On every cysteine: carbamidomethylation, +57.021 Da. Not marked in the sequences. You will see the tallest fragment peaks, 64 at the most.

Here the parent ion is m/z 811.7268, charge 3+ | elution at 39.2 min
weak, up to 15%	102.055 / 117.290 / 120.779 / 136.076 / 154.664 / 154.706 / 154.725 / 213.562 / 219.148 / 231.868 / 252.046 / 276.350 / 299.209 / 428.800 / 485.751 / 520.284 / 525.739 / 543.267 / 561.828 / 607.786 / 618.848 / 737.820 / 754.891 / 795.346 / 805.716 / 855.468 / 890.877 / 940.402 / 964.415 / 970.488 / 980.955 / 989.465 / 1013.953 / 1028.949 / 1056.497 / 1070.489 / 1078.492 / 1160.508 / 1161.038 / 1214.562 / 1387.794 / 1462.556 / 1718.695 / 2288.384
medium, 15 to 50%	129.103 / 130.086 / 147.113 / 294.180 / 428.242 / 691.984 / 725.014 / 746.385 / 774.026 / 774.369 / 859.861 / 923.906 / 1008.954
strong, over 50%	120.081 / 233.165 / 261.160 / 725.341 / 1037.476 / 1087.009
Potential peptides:
#1 LFVGGLKEDMEEDDLREYFK (firm)
Molecular formula: C109H165N25O36S
Theoretical neutral mass: 2432.1570 Da
Precursor error: +0.7 ppm
Intensity explained: 73%
Cleavages seen: 14 of 19
Neutral mass: 2432.159 Da
Identified fragments: {"147.113": "y_1", "294.180": "y_2", "855.468": "y_6", "428.242": "y_6 2+", "970.488": "y_7", "485.751": "y_7 2+", "543.267": "y_8 2+", "1214.562": "y_9", "607.786": "y_9 2+", "737.820": "y_11 2+", "795.346": "y_12 2+", "1718.695": "y_13", "859.861": "y_13 2+", "923.906": "y_14 2+", "1008.954": "y_16 2+", "1037.476": "y_17 2+", "691.984": "y_17 3+", "1087.009": "y_18 2+", "774.026": "y_19 3+", "261.160": "b_2", "1070.489": "b_18 2+", "129.103": "y_1-H2O", "130.086": "y_1-NH3", "1028.949": "y_17-NH3 2+", "1078.492": "y_18-NH3 2+", "233.165": "a_2", "805.716": "parent-H2O 3+", "299.209": "int GLK", "102.055": "imm(E)", "120.081": "imm(F)", "136.076": "imm(Y)"}

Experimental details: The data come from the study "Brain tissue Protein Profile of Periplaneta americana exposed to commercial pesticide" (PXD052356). The biological material was derived from Periplaneta americana. Conditions of this sample: material: brain tissue; treatment: commercial pesticide (Laxman Rekha). The peptides come from proteins digested with trypsin. The measurements used Q Exactive as the mass spectrometer and HCD for fragmentation.